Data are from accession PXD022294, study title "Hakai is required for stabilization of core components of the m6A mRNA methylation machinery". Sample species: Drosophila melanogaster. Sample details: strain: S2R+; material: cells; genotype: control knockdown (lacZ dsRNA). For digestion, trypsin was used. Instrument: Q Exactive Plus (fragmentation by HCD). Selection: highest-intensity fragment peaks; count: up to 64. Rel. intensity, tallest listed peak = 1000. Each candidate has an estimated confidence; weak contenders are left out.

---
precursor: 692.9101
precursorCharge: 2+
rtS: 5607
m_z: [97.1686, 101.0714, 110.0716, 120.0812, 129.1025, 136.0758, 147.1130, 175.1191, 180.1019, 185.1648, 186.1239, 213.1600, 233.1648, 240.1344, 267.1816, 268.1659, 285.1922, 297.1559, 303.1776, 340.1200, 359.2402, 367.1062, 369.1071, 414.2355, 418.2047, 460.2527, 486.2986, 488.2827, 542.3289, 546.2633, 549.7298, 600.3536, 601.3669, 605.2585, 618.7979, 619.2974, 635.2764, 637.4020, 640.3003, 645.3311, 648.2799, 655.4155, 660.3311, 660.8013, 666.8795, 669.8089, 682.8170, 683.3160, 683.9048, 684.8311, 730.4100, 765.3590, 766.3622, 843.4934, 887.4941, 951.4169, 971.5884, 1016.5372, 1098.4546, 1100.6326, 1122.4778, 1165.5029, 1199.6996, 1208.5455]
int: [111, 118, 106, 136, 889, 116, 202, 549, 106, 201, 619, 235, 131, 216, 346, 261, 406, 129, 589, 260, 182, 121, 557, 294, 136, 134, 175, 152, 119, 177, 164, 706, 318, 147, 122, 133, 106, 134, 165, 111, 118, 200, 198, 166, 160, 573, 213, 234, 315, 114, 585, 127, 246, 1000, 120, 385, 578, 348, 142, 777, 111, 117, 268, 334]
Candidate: GKVEKLEIELAR, probability 0.99
Mods: none
Mass error: -2.1 ppm
Share of listed intensity explained: 46%
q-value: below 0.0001
Protein's organism: Drosophila melanogaster
Observed mass: 1383.806 Da
Order taken from the database: G1-K2, L10-A11
Matched peaks:
  175.12 y1
  186.12 b2
  267.18 b3-H2O
  268.17 b3-NH3
  285.19 b3
  359.24 y3
  414.24 b4
  486.30 y8++
  488.28 y4
  542.33 b5
  600.35 y10++
  601.37 y5
  637.40 b6-H2O
  655.42 b6
  683.90 parent-H2O++
  730.41 y6
  843.49 y7
  971.59 y8
  1100.63 y9
  1199.70 y10